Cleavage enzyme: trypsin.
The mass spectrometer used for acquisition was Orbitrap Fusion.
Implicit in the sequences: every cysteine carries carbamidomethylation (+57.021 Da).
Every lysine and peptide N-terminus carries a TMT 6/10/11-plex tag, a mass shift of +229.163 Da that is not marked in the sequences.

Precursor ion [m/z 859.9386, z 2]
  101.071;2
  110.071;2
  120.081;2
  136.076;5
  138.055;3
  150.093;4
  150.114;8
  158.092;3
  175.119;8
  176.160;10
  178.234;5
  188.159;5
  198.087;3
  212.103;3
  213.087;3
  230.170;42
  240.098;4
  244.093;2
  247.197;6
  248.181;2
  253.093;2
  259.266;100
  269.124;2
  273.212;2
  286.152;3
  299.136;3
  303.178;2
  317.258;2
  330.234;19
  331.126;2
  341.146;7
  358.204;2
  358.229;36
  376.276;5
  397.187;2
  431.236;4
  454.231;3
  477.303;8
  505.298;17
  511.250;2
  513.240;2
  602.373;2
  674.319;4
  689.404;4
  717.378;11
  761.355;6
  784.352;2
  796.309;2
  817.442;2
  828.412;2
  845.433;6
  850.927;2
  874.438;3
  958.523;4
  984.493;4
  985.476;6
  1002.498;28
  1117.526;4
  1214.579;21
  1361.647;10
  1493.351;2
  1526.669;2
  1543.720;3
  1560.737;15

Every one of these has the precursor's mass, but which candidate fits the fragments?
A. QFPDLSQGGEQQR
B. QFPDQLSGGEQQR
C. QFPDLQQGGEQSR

QFPDQLSGGEQQR, labeled B.

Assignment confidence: very high
Annotation: 101.07 [immonium Q], 120.08 [immonium F], 158.09 [y1-NH3], 175.12 [y1], 213.09 [internal PD], 230.17 [cleaved tag], 244.09 [internal DQ], 286.15 [y2-NH3], 303.18 [y2], 330.23 [a1], 331.13 [internal SGGE], 341.15 [internal PDQ], 358.23 [b1], 431.24 [y3], 454.23 [internal PDQL], 477.30 [a2], 505.30 [b2], 674.32 [y6], 717.38 [b4], 761.36 [y7], 817.44 [a5], 828.41 [b5-NH3], 845.43 [b5], 850.93 [precursor-H2O 2+], 874.44 [y8], 958.52 [b6], 984.49 [y9-H2O], 985.48 [y9-NH3], 1002.50 [y9], 1117.53 [y10], 1214.58 [y11], 1361.65 [y12]